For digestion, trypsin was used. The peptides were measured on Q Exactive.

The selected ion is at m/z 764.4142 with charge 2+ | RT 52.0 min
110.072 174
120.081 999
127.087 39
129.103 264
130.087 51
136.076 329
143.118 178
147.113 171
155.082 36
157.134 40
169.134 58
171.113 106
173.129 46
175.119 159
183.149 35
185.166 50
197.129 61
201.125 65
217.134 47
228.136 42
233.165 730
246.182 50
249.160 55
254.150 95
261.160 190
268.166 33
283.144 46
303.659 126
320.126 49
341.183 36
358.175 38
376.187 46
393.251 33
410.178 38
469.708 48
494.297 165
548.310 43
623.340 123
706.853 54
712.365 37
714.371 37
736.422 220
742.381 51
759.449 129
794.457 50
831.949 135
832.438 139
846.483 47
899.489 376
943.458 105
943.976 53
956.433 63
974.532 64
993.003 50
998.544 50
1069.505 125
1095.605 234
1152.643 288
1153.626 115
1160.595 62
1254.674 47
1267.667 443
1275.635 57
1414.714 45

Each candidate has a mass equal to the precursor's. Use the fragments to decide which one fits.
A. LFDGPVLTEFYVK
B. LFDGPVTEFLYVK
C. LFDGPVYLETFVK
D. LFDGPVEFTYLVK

C; LFDGPVYLETFVK. Matched b and y ions per candidate: 11 for A, 11 for B, 15 for C and 11 for D.

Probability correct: 99%
Explained peaks: [(120.081, "imm. F"), (233.165, "a(2)+"), (1267.667, "y(11)+"), (899.489, "y(7)+"), (136.076, "imm. Y"), (1152.643, "y(10)+"), (129.103, "y(1)-H2O+"), (1095.605, "y(9)+"), (736.422, "y(6)+"), (261.160, "b(2)+"), (147.113, "y(1)+"), (494.297, "y(4)+"), (623.340, "y(5)+"), (254.150, "int(GPV)"), (197.129, "int(PV)"), (169.134, "int(PV-CO)"), (130.087, "y(1)-NH3+"), (998.544, "y(8)+"), (246.182, "y(2)+"), (320.126, "int(FDG)"), (376.187, "b(3)+"), (1414.714, "y(12)+"), (548.310, "y(9)++"), (127.087, "int(GP-CO)"), (358.175, "b(3)-H2O+"), (155.082, "int(GP)"), (393.251, "y(3)+")]